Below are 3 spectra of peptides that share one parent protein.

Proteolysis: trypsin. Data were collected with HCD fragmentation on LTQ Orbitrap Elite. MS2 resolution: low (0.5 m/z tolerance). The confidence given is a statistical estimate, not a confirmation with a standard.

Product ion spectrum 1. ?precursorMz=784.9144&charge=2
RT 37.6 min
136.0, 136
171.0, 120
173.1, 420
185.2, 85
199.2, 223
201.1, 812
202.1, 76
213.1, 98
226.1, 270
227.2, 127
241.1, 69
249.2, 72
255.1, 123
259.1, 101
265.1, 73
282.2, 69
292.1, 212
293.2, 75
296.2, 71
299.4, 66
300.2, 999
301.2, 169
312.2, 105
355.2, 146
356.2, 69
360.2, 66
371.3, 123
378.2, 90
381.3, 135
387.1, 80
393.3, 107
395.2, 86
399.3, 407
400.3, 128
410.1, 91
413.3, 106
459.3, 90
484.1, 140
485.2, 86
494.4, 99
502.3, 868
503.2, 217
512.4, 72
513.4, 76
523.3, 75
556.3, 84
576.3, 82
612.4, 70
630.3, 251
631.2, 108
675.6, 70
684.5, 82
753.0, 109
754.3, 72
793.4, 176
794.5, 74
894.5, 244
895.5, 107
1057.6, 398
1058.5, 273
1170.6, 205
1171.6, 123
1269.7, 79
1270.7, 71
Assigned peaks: 300.2 is b_3; 502.3 is y_4; 201.1 is b_2; 173.1 is a_2; 399.3 is b_4; 1057.6 is y_8; 1058.5 is y_8 13C; 630.3 is y_5; 894.5 is y_7; 503.2 is y_4 13C; 1170.6 is y_9; 793.4 is y_6; 136.0 is immonium Y; 381.3 is b_4-18; 400.3 is b_4 13C; 1171.6 is y_9 13C; 371.3 is a_4; 631.2 is y_5 13C; 895.5 is y_7 13C; 259.1 is y_2-18; 494.4 is b_5-18; 387.1 is y_3-18; 1269.7 is y_10; 794.5 is y_6 13C; 512.4 is b_5; 1270.7 is y_10 13C; 612.4 is y_5-18; 675.6 is b_6; 282.2 is b_3-18
Shortlist:
1. SIVVLYTYKPQEE (confidence 0.99)

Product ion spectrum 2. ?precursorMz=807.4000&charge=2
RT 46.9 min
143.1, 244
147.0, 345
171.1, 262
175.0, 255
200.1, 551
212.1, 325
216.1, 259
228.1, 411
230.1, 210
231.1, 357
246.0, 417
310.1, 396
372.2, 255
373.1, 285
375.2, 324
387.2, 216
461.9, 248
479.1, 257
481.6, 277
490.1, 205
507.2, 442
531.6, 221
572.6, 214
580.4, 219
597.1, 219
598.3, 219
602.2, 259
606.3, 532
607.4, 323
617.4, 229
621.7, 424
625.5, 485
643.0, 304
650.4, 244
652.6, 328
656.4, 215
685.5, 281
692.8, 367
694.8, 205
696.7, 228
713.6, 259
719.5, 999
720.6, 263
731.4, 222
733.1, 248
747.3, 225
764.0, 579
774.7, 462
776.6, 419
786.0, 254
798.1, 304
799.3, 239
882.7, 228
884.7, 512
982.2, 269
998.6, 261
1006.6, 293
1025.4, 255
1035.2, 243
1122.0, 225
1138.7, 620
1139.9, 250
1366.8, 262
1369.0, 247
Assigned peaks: 719.5 is b_7; 1138.7 is b_11; 200.1 is a_2; 606.3 is b_6; 507.2 is b_5; 776.6 is b_8; 228.1 is b_2; 231.1 is y_2-17; 798.1 is precursor-18^2; 1006.6 is b_10-18; 720.6 is b_7 13C; 1366.8 is b_13; 230.1 is y_2-18; 490.1 is b_5-17
Shortlist:
1. NLAAHVIGFTNIDND (confidence 0.99)

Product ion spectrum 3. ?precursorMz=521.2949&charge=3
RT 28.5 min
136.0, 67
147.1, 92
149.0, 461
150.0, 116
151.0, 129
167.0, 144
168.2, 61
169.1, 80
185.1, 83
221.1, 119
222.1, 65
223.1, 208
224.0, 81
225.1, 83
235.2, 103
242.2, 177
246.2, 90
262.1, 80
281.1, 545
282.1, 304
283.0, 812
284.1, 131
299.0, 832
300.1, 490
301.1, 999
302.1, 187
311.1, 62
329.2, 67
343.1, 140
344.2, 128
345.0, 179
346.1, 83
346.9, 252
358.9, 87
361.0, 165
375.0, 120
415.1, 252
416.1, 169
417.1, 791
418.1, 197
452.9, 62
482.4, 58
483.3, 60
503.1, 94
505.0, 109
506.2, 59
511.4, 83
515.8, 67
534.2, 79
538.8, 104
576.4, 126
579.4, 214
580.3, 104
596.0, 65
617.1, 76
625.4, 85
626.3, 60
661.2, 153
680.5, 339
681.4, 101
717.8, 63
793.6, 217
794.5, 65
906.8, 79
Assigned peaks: 680.5 is y_6; 793.6 is y_7; 579.4 is y_5; 242.2 is b_3; 661.2 is y_13^2; 580.3 is y_5 13C; 681.4 is y_6 13C; 147.1 is y_1; 246.2 is y_2; 625.4 is y_12^2; 511.4 is y_9^2; 794.5 is y_7 13C; 483.3 is b_11-18^2; 482.4 is y_4
Shortlist:
1. GAIANGGDLITPHVVK (confidence 0.99)

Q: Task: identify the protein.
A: Penicillin-binding protein transpeptidase (Ccel_0478, B8I6G8, Ruminiclostridium cellulolyticum).

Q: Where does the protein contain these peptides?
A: NLAAHVIGFTNIDND (162-176), GAIANGGDLITPHVVK (445-460), SIVVLYTYKPQEE (660-672).

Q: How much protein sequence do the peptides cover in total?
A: Coverage 6% (44/734 residues).